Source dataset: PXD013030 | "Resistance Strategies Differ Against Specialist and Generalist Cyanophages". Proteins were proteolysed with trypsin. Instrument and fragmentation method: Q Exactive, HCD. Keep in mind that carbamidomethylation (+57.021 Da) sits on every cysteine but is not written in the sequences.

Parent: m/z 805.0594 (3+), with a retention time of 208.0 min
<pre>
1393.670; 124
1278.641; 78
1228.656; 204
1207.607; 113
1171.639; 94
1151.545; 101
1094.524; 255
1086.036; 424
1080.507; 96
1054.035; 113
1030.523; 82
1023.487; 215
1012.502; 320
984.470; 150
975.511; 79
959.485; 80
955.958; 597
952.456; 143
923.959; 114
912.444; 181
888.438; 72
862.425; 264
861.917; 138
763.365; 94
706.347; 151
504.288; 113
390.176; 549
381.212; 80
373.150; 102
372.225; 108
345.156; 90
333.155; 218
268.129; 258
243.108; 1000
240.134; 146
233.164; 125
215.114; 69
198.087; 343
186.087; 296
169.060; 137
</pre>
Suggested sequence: unknown